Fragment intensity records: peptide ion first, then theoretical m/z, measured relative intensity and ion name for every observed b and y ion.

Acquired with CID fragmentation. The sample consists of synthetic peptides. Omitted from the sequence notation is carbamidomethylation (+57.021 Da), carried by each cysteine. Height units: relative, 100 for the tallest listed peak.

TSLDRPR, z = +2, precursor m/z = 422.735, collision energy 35
mz 175.1190 abund 51 y1
mz 189.0870 abund 23 b2
mz 272.1717 abund 61 y2
mz 287.1532 abund 3 b5++
mz 302.1711 abund 5 b3
mz 328.6956 abund 18 y5++
mz 335.6796 abund 10 b6++
mz 372.2116 abund 22 y6++
mz 417.1980 abund 100 b4
mz 428.2728 abund 25 y3
mz 543.2997 abund 14 y4
mz 573.2991 abund 22 b5
mz 656.3839 abund 8 y5
mz 670.3519 abund 9 b6
mz 743.4158 abund 3 y6

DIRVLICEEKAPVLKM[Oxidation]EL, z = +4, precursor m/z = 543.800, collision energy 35
mz 261.1445 abund 1 y2
mz 299.1896 abund 2 b5++
mz 325.1831 abund 3 y5++
mz 355.7316 abund 4 b6++
mz 408.1799 abund 2 y3
mz 423.2437 abund 4 y7++
mz 435.7469 abund 6 b7++
mz 443.2395 abund 2 b11+++
mz 475.5904 abund 14 b12+++
mz 484.2878 abund 1 b4
mz 488.2475 abund 12 y12+++
mz 500.2682 abund 5 b8++
mz 508.6132 abund 3 b13+++
mz 522.8098 abund 2 y9++
mz 525.9422 abund 9 y13+++
mz 536.2748 abund 3 y4
mz 587.3311 abund 3 y10++
mz 597.3719 abund 8 b5
mz 628.8370 abund 3 b10++
mz 649.3589 abund 22 y5
mz 651.8523 abund 11 y11++
mz 664.3556 abund 33 b11++
mz 681.0322 abund 100 b17+++
mz 710.4559 abund 6 b6
mz 712.8820 abund 2 b12++
mz 731.8677 abund 20 y12++
mz 748.4274 abund 3 y6
mz 762.4161 abund 27 b13++
mz 788.4097 abund 3 y13++
mz 818.9582 abund 6 b14++
mz 870.4866 abund 3 b7
mz 883.0057 abund 1 b15++

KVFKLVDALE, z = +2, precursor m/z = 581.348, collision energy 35
mz 228.1707 abund 8 b2
mz 261.1445 abund 21 y2
mz 332.1816 abund 5 y3
mz 358.2469 abund 5 b6++
mz 375.2391 abund 16 b3
mz 394.2316 abund 2 y7++
mz 415.7604 abund 9 b7++
mz 447.2086 abund 14 y4
mz 451.2789 abund 15 b8++
mz 467.7658 abund 12 y8++
mz 503.3340 abund 26 b4
mz 507.8210 abund 100 b9++
mz 517.3000 abund 14 y9++
mz 546.2770 abund 19 y5
mz 616.4181 abund 21 b5
mz 659.3610 abund 9 y6
mz 715.4865 abund 55 b6
mz 787.4560 abund 23 y7
mz 830.5134 abund 30 b7
mz 901.5505 abund 41 b8
mz 934.5244 abund 51 y8
mz 1014.6346 abund 40 b9
mz 1033.5928 abund 56 y9

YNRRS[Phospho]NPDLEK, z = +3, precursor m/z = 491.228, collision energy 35
mz 147.1128 abund 6 y1
mz 276.1554 abund 2 y2
mz 278.1135 abund 1 b2
mz 295.6615 abund 5 b4++
mz 301.1632 abund 1 y5++
mz 379.1607 abund 16 b5++
mz 389.2395 abund 35 y3
mz 434.2146 abund 3 b3
mz 436.1822 abund 24 b6++
mz 441.6839 abund 2 y7++
mz 484.7085 abund 3 b7++
mz 504.2664 abund 2 y4
mz 519.7344 abund 1 y8++
mz 542.2220 abund 58 b8++
mz 590.3157 abund 3 b4
mz 597.7850 abund 4 y9++
mz 598.7640 abund 16 b9++
mz 601.3192 abund 25 y5
mz 654.8065 abund 9 y10++
mz 663.2853 abund 100 b10++
mz 715.3621 abund 16 y6
mz 871.3571 abund 3 b6

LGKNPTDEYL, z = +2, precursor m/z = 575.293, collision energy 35
mz 171.1128 abund 1 b2
mz 295.1652 abund 28 y2
mz 299.2078 abund 7 b3
mz 363.6927 abund 6 b7++
mz 413.2507 abund 38 b4
mz 424.2078 abund 5 y3
mz 428.2140 abund 8 b8++
mz 510.3035 abund 100 b5
mz 518.7509 abund 6 y9++
mz 539.2347 abund 5 y4
mz 611.3511 abund 14 b6
mz 640.2825 abund 3 y5
mz 726.3781 abund 24 b7
mz 737.3352 abund 40 y6
mz 851.3781 abund 16 y7
mz 855.4207 abund 55 b8
mz 979.4731 abund 9 y8
mz 1018.4840 abund 26 b9
mz 1036.4945 abund 13 y9

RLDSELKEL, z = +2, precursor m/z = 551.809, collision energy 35
mz 261.1445 abund 3 y2
mz 270.1924 abund 2 b2
mz 357.6927 abund 2 b6++
mz 385.2194 abund 14 b3
mz 389.2395 abund 8 y3
mz 421.7402 abund 7 b7++
mz 472.2514 abund 11 b4
mz 473.7582 abund 1 y8++
mz 486.2614 abund 100 b8++
mz 502.3235 abund 12 y4
mz 601.2940 abund 23 b5
mz 714.3781 abund 57 b6
mz 718.3981 abund 8 y6
mz 833.4251 abund 1 y7
mz 842.4730 abund 50 b7

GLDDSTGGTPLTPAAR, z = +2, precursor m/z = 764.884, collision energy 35
mz 401.1667 abund 2 b4
mz 414.2459 abund 49 y4
mz 442.2534 abund 2 y9++
mz 488.1987 abund 3 b5
mz 515.2936 abund 23 y5
mz 589.2464 abund 4 b6
mz 622.3175 abund 1 y13++
mz 628.3777 abund 3 y6
mz 646.2679 abund 4 b7
mz 679.8309 abund 2 y14++
mz 703.2893 abund 3 b8
mz 725.4304 abund 100 y7
mz 804.3370 abund 21 b9
mz 826.4781 abund 9 y8
mz 883.4996 abund 14 y9
mz 940.5211 abund 20 y10
mz 1014.4738 abund 8 b11
mz 1041.5687 abund 8 y11
mz 1115.5215 abund 23 b12
mz 1128.6007 abund 4 y12
mz 1354.6486 abund 2 b15

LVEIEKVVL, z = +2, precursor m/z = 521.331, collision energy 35
mz 213.1598 abund 29 b2
mz 231.1703 abund 20 y2
mz 330.2387 abund 2 y3
mz 342.2024 abund 15 b3
mz 406.2498 abund 10 b7++
mz 415.2551 abund 8 y7++
mz 455.2864 abund 49 b4
mz 458.3337 abund 9 y4
mz 464.7893 abund 4 y8++
mz 584.3290 abund 11 b5
mz 587.3763 abund 24 y5
mz 700.4603 abund 27 y6
mz 712.4240 abund 6 b6
mz 811.4924 abund 85 b7
mz 829.5029 abund 100 y7
mz 910.5608 abund 84 b8
mz 928.5714 abund 2 y8

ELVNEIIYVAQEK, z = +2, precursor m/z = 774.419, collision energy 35
mz 243.1339 abund 3 b2
mz 276.1554 abund 5 y2
mz 342.2024 abund 3 b3
mz 404.2140 abund 21 y3
mz 456.2453 abund 4 b4
mz 475.2511 abund 68 y4
mz 574.3195 abund 34 y5
mz 585.2878 abund 12 b5
mz 603.8219 abund 3 y10++
mz 653.3561 abund 12 y11++
mz 698.3719 abund 22 b6
mz 737.3828 abund 100 y6
mz 811.4560 abund 20 b7
mz 850.4669 abund 84 y7
mz 963.5510 abund 44 y8
mz 974.5193 abund 15 b8
mz 1073.5878 abund 29 b9
mz 1092.5935 abund 12 y9
mz 1144.6249 abund 23 b10
mz 1206.6365 abund 31 y10
mz 1272.6835 abund 3 b11
mz 1305.7048 abund 10 y11
mz 1401.7261 abund 3 b12

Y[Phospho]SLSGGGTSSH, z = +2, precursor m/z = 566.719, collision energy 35
mz 243.1088 abund 3 y2
mz 330.1408 abund 12 y3
mz 331.0690 abund 18 b2
mz 431.1885 abund 6 y4
mz 444.1530 abund 7 b3
mz 445.2041 abund 3 y10++
mz 488.2100 abund 14 y5
mz 531.1851 abund 46 b4
mz 545.2314 abund 30 y6
mz 588.2065 abund 6 b5
mz 602.2529 abund 92 y7
mz 645.2280 abund 6 b6
mz 689.2849 abund 100 y8
mz 702.2495 abund 3 b7
mz 802.3690 abund 30 y9
mz 803.2971 abund 10 b8
mz 889.4010 abund 3 y10
mz 890.3292 abund 2 b9
mz 977.3612 abund 2 b10